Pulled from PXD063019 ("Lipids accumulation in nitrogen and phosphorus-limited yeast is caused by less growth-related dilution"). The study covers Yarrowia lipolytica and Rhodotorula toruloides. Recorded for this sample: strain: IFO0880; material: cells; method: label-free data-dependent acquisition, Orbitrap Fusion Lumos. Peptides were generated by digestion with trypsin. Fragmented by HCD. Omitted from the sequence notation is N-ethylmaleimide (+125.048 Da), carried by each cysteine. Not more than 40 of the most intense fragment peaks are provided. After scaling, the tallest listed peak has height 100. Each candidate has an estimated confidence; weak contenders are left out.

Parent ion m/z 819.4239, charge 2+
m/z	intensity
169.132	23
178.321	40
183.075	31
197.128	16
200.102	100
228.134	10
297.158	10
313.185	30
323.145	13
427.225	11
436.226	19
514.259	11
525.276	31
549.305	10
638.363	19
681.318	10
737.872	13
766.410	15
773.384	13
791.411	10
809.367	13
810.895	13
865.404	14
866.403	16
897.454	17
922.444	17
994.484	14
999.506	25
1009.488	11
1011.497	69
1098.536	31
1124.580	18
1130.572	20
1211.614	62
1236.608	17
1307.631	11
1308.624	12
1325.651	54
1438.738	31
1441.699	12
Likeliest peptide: AQLNSINMQLGHQLA, probability 99%
Monoisotopic mass: 1636.8355 Da; Precursor error: -1.4 ppm; Cleavages seen: 10 of 14; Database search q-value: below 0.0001; Neutral mass: 1636.833 Da; Peptide ends: one end was not made by the enzyme; Stretches of unproven order: A1-Q2, G11-H12, Q13-A15
Peak assignments: 200.10 -> b2 | 1011.50 -> y9 | 1211.61 -> y11 | 1325.65 -> y12 | 525.28 -> y5 | 183.08 -> b2-NH3 | 1438.74 -> y13 | 313.19 -> b3 | 436.23 -> internal QLGH | 638.36 -> y6 | 1124.58 -> y10 | 897.45 -> y8 | 766.41 -> y7 | 323.15 -> internal GHQ | 1308.62 -> y12-NH3 | 1307.63 -> b12 | 514.26 -> b5 | 427.23 -> b4 | 228.13 -> internal LN